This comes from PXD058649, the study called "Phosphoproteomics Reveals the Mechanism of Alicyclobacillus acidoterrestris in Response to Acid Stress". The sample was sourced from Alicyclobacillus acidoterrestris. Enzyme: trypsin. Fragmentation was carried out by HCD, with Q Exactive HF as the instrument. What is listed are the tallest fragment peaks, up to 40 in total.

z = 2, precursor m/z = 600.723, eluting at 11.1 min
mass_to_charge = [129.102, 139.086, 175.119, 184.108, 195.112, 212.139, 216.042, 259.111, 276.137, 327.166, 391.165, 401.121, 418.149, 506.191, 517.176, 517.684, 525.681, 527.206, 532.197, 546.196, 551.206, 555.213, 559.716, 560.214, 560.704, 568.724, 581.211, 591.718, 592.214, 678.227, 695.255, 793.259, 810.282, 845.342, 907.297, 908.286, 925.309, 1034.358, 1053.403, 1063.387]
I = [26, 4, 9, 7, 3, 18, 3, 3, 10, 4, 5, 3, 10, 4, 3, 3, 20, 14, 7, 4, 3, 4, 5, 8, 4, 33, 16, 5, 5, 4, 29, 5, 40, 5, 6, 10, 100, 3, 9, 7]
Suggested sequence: M(+15.99)KDDNYY(+79.97)R
Reliability: 98%
Lower-ranked matches: nothing close
Elemental formula: C47H70N13O20PS
Theoretical neutral mass: 1199.4318 Da
Matched intensity: 75%
Bonds covered: 7 of 7
Source protein: DUF1788 domain-containing protein (K1I37_02035, A0A9E6ZHA7)
Position in protein: 175-182
Species: Alicyclobacillus acidoterrestris
Precursor neutral mass: 1199.431 Da
Stretches of unproven order: none
Peaks accounted for:
  175.119 y1
  212.139 b2-CH4SO
  216.042 Y(ph) immonium
  259.111 b2-NH3
  276.137 b2
  327.166 b3-CH4SO
  391.165 b3
  401.121 y2-NH3
  418.149 y2
  506.191 b4
  527.206 y7++
  568.724 precursor-CH4SO++
  581.211 y3
  591.718 precursor-H2O++
  592.214 precursor-NH3++
  678.227 y4-NH3
  695.255 y4
  793.259 y5-NH3
  810.282 y5
  907.297 y6-H2O
  908.286 y6-NH3
  925.309 y6
  1053.403 y7